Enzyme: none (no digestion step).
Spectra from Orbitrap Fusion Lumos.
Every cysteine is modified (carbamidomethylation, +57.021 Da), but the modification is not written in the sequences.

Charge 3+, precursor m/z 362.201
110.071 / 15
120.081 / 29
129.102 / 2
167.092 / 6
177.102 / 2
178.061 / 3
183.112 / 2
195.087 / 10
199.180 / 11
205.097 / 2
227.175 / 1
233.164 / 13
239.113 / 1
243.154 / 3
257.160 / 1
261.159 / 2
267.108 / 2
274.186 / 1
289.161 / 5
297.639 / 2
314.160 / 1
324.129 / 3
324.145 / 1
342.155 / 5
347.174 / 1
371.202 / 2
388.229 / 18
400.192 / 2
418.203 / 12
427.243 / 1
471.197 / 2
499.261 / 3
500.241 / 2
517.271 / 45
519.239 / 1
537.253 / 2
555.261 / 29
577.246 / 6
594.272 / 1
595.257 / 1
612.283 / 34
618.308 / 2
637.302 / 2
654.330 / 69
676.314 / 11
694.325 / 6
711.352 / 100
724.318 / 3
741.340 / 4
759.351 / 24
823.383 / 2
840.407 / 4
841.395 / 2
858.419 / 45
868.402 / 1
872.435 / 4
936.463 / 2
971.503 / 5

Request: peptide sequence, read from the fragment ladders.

Precursor neutral mass is 1083.581 Da (m/z 362.201, charge state 3+).

y series (read from the C-terminus; start 19.018, water plus a proton):
y2 274.186: +255.168 = a gap that fits R + V (order open)
y3 388.229: +114.043 = N
y4 517.271: +129.042 = E
y5 654.330: +137.059 = H
y6 711.352: +57.022 = G
y7 858.419: +147.067 = F
y8 971.503: +113.084 = L/I
Delta mass, final y ion to intact peptide (MH+): 113.09 = L/I

Partial sequence: LLFGHEN(255.168 Da). Any L could be I.

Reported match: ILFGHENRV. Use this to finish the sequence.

RV weighs 255.170, for the gap of 255.168.
Whole peptide: calculated 1083.583 Da, measured 1083.581.

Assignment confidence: 99%
Assignments: 110.071 (imm H); 120.081 (imm F); 167.092 (internal GH-CO); 177.102 (internal FG-CO); 195.087 (internal GH); 199.180 (a2+); 205.097 (internal FG); 227.175 (b2+); 233.164 (internal LF-CO); 239.113 (internal HE-CO); 257.160 (y2-NH3+); 261.159 (internal LF); 267.108 (internal HE); 274.186 (y2+); 324.129 (internal GHE); 342.155 (internal FGH); 347.174 (y6-H2O++); 371.202 (y3-NH3+); 388.229 (y3+); 400.192 (internal ENR); 471.197 (internal FGHE); 499.261 (y4-H2O+); 500.241 (y4-NH3+); 517.271 (y4+); 537.253 (internal HENR); 637.302 (y5-NH3+); 654.330 (y5+); 694.325 (y6-NH3+); 711.352 (y6+); 840.407 (y7-H2O+); 841.395 (y7-NH3+); 858.419 (y7+); 971.503 (y8+)